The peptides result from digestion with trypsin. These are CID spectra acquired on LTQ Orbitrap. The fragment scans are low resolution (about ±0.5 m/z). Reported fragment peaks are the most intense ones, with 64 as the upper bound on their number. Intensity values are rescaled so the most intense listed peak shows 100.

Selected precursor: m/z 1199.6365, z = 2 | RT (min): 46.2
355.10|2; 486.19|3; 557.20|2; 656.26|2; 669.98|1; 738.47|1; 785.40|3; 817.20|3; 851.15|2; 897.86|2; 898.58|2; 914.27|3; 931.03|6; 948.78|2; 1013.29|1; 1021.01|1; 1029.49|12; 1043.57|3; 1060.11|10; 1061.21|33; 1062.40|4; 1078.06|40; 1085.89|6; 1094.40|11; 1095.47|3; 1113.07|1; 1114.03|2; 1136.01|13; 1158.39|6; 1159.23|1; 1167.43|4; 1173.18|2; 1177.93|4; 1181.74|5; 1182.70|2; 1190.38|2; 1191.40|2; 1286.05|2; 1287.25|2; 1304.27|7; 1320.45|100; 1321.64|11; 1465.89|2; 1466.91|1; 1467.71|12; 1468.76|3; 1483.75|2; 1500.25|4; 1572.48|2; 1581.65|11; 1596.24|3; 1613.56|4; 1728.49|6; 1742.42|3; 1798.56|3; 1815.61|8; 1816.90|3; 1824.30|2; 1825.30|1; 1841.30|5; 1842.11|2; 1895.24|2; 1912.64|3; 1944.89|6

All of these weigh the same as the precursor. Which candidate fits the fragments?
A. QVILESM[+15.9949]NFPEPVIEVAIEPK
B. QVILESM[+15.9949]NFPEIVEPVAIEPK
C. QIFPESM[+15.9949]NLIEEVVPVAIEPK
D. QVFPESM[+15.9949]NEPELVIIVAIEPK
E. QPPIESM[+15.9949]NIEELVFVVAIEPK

A (QVILESM[+15.9949]NFPEPVIEVAIEPK). Matches (b and y ions) = 25 for A, 21 for B, 7 for C, 12 for D and 7 for E.

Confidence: 99%
Marked peaks: 486.19 is y4, 557.20 is y5, 785.40 is y7, 817.20 is b7, 914.27 is b8-NH3, 931.03 is b8, 1029.49 is y18++, 1060.11 is b9-H2O, 1061.21 is b9-NH3, 1062.40 is b9-NH3 isotope, 1078.06 is b9, 1085.89 is y19++, 1094.40 is y10, 1095.47 is y10 isotope, 1136.01 is y20++, 1158.39 is b10-NH3, 1159.23 is b10-NH3 isotope, 1190.38 is prec-H2O++, 1287.25 is b11-NH3, 1304.27 is b11, 1320.45 is y12, 1321.64 is y12 isotope, 1467.71 is y13, 1468.76 is y13 isotope, 1500.25 is b13, 1581.65 is y14, 1613.56 is b14, 1728.49 is y15, 1742.42 is b15, 1798.56 is y16-NH3, 1815.61 is y16, 1912.64 is b17